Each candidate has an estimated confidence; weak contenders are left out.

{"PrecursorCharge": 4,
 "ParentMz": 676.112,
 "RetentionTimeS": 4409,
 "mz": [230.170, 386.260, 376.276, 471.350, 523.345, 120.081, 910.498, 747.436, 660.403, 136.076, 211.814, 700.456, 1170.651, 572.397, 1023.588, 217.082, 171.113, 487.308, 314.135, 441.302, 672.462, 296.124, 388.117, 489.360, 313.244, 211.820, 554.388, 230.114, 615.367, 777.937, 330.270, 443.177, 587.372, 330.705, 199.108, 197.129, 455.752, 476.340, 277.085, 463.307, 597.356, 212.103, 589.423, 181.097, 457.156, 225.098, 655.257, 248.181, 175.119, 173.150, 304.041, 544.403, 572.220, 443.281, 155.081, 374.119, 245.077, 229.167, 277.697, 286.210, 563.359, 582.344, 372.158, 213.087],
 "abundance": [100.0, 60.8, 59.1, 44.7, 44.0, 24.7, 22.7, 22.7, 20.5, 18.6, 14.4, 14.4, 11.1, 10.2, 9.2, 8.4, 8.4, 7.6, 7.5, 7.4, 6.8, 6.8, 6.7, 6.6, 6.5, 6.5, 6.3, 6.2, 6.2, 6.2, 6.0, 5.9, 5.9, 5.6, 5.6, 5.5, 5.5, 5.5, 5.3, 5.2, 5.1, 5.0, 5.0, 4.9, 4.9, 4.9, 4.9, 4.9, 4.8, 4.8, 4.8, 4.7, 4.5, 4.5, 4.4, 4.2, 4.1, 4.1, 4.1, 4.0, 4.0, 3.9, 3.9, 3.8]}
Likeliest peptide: LK[+229.1629]TQPTDEEM[+15.9949]LFIYSHFK[+229.1629]
Confidence: moderate
Alternatives: LK[+229.1629]TQP[+15.9949]TDEEMLFIYSHFK[+229.1629] (very weak)
The doubt is over which residue is modified.
Organism: Mus musculus
Neutral mass: 2700.419 Da
Fragment assignments for the first candidate:
230.170: cleaved tag
376.276: y(1)
471.350: b(2)
523.345: y(2)
120.081: F immonium
910.498: y(5)
747.436: y(4)
660.403: y(3)
136.076: Y immonium
700.456: b(4)
1170.651: y(7)
572.397: b(3)
1023.588: y(6)
217.082: int TD
171.113: int PT-CO
314.135: int PTD
672.462: a(4)
296.124: int PTD-H2O
554.388: b(3)-H2O
230.114: int TQ
443.177: int PTDE
587.372: int K[+229.1629]TQ
330.705: y(3)^2+
199.108: int PT
455.752: y(5)^2+
277.085: int EM[+15.9949]
212.103: int TQ-H2O
181.097: int PT-H2O
225.098: int SH
544.403: a(3)
572.220: int PTDEE
374.119: int DEE
245.077: int DE
277.697: b(3)-H2O^2+

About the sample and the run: Origin (species): Mus musculus. Liver lysed in urea/CHAPS buffer, desalted, TMT-10-plex labelled; nano-UPLC (C18, 150 min gradient) on Q Exactive HF; search against mouse UniProt in ProteomeDiscoverer 2.2. Recorded for this sample: material: liver. The protease used was trypsin. Source instrument: Q Exactive HF.